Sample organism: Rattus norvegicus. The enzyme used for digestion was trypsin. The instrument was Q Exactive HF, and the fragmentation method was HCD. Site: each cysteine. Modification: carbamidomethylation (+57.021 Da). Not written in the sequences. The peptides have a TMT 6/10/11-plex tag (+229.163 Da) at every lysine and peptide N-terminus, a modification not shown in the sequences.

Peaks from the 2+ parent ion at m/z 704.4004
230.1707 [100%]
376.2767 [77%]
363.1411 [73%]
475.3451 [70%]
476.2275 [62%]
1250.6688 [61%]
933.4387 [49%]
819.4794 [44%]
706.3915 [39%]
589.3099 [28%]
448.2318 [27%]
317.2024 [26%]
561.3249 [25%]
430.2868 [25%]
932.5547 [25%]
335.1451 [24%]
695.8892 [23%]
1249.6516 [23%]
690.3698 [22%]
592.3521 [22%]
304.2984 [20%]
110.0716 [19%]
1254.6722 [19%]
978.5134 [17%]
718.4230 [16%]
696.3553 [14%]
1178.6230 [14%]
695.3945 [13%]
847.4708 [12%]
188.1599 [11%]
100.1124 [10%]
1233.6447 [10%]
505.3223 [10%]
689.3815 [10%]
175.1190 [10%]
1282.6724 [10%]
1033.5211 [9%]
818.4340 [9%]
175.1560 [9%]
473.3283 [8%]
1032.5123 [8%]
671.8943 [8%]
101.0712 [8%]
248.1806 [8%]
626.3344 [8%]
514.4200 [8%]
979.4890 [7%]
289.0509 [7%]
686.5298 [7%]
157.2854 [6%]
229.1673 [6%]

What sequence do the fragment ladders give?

The 2+ precursor at m/z 704.4004 corresponds to a neutral mass of 1406.786 Da.

With water plus a proton (19.018) as the starting point, the y ladder from the C-terminus reads:
y1 376.2767: +357.2589 = K(+229.16)
y2 475.3451: +99.0684 = V
y4 718.4230: +243.0779 = maybe D + Q, or E + N; order not shown
y5 847.4708: +129.0478 = E
y6 978.5134: +131.0426 = M
Last y ion to whole peptide (MH+): 429.28 = maybe L/I + S, or T + V, after taking off the terminal +229.16; order not shown

The b series is read from the N-terminus and starts from a proton (1.007):
b1 317.2024: +316.1951 = S with the terminal +229.16
b2 430.2868: +113.0844 = L/I
b3 561.3249: +131.0381 = M
b4 690.3698: +129.0449 = E
b5 818.4340: +128.0642 = Q
b7 1032.5123: +214.0783 = maybe D + V; order not shown
Delta (MH+ - H2O - last b): 357.27 = K(+229.16)

b 818.4340 plus y 475.3451 differs from the neutral mass plus two protons by 115.02 = D

Assigned peptide SLMEQDVK, theoretical mass 1406.784 Da. The masses do not tell L from I, so that choice is not read from the ladders.

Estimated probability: 99%
Assigned peaks:
whole tag 230.1707
y1 376.2767
y2 475.3451
b1 317.2024
b3 561.3249
b2 430.2868
parent-17^2 695.8892
b4 690.3698
y6 978.5134
y4 718.4230
parent-18^2 695.3945
y5 847.4708
b7 iso1 1033.5211
b5 818.4340
b7 1032.5123
Q immonium 101.0712